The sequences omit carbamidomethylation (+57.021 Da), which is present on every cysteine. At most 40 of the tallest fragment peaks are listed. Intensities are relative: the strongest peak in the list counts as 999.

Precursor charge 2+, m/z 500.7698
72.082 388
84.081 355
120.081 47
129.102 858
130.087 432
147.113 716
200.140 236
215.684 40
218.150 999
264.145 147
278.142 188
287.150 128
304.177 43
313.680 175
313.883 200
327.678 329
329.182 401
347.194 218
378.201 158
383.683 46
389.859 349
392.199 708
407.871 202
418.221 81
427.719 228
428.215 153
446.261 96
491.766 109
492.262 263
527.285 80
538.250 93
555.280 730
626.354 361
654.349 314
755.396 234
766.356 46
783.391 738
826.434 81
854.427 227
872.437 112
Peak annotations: 147.113 [y1 +K], 218.150 [y2 +A], 347.194 [y3 +E], 446.261 [y4 +V], 304.177 [b2 +FR], 418.221 [b3 +N], 555.280 [b4 +H], 278.142 [b4++], 654.349 [b5 +V], 327.678 [b5++], 783.391 [b6 +E], 392.199 [b6++], 854.427 [b7 +A], 427.719 [b7++], 129.102 [y1-H2O], 130.087 [y1-NH3], 200.140 [y2-H2O], 329.182 [y3-H2O], 287.150 [b2-NH3], 538.250 [b4-NH3], 383.683 [b6-NH3++], 527.285 [a4], 626.354 [a5], 755.396 [a6], 826.434 [a7], 491.766 [prec-H2O++], 492.262 [prec-NH3++], 72.082 [imm(V)], 84.081 [imm(K-NH3)], 120.081 [imm(F)]
Top hit: FRNHVEAK
Conf.: 0.99
Modifications: none; Chemical formula: C44H69N15O12; Calculated monoisotopic mass: 999.5250 Da; Mass error: +0.0 ppm; Explained intensity: 86%; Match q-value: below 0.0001; Protein match: Ribosome hibernation promoting factor (hpf, Q0RR58); Location: 19-26; Protein's organism: Frankia alni; Stretches of unproven order: F1-R2

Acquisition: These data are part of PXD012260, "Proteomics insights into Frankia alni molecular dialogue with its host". Sample origin: Frankia alni ACN14a. Recorded for this sample: strain: ACN14a. The sample was digested using trypsin. Acquired on Q Exactive.